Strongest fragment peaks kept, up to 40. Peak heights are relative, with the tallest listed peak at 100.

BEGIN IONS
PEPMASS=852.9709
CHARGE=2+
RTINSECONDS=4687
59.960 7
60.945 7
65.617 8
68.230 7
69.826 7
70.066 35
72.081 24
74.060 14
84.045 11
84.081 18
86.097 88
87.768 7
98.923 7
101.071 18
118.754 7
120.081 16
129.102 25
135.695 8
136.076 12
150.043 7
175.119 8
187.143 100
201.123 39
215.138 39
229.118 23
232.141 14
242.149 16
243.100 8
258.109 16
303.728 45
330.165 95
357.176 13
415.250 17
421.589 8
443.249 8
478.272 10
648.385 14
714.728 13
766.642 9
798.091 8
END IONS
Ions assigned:
m/z 175.119: y(1)
m/z 232.141: y(2)
m/z 478.272: y(4)
m/z 648.385: y(6)
m/z 215.138: b(2)
m/z 330.165: b(3)
m/z 443.249: b(4)
m/z 74.060: a(1)
m/z 187.143: a(2)
m/z 201.123: int ID-CO
m/z 229.118: int ID
m/z 242.149: int IQ
m/z 258.109: int QE
m/z 357.176: int DIQ
m/z 70.066: Imm-P
m/z 72.081: Imm-V
m/z 84.045: Imm-E-H2O
m/z 86.097: Imm-L/I
m/z 101.071: Imm-Q
m/z 120.081: Imm-F
Rank 1: TIDIQEPFLGIVFGR
Conf.: 0.99
Mods: none | Molecular formula: C80H125N19O22 | Calculated mass: 1703.9247 Da | Error: +1.5 ppm | Intensity explained: 72% | Cleavages seen: 7 of 14 | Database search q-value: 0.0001 | Neutral mass: 1703.927 Da

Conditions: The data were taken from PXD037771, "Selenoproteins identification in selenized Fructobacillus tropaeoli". The sample was taken from Fructobacillus tropaeoli. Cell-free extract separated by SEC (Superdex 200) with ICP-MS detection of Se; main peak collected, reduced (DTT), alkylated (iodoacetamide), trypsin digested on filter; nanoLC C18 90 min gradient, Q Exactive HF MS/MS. Sample conditions: strain: CRL 2034; material: cell-free extract; medium: MRSf; time: 24 h growth; extract: size-exclusion chromatography selenium peak fraction, trypsin digest. The protease used was trypsin. The measurements used Q Exactive HF as the mass spectrometer and HCD for fragmentation.